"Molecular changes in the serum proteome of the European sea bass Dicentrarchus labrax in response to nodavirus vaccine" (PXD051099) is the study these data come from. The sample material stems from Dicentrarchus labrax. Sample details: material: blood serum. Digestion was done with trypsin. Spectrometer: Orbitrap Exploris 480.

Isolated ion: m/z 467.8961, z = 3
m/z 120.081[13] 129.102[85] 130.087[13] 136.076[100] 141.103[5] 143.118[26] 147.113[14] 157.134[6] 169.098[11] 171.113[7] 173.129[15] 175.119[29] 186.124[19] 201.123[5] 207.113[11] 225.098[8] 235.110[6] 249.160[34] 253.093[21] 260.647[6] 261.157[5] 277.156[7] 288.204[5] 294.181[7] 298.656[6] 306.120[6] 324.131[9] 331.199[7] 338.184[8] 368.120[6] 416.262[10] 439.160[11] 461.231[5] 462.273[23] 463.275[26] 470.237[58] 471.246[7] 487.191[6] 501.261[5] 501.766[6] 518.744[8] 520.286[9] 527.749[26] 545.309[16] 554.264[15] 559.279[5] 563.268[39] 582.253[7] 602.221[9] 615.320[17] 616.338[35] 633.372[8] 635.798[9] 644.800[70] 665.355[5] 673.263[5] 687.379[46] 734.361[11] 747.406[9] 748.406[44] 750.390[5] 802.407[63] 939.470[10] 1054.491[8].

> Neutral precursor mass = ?
M = (m/z − 1.00728) × 3 = 1400.666 Da.

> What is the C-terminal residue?
Arginine (R).

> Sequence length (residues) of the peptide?
Length: 12 residues.

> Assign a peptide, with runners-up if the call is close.
#1 IYAN(+0.98)HDAAEQLR	99%

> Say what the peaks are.
* 175.119 = y1
* 288.204 = y2
* 416.262 = y3
* 545.309 = y4
* 616.338 = y5
* 687.379 = y6
* 802.407 = y7
* 939.470 = y8
* 470.237 = y8++
* 1054.491 = y9
* 527.749 = y9++
* 563.268 = y10++
* 644.800 = y11++
* 277.156 = b2
* 461.231 = y8-H2O++
* 518.744 = y9-H2O++
* 554.264 = y10-H2O++
* 635.798 = y11-H2O++
* 249.160 = a2
* 207.113 = int. YA-CO
* 225.098 = int. N(+0.98)H-CO
* 235.110 = int. YA
* 253.093 = int. N(+0.98)H
* 324.131 = int. AN(+0.98)H
* 368.120 = int. N(+0.98)HD
* 439.160 = int. AN(+0.98)HD
* 487.191 = int. YAN(+0.98)H
* 136.076 = immonium Y

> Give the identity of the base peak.
The peak at m/z 136.076 is the ion immonium Y, which here means the immonium ion of tyrosine.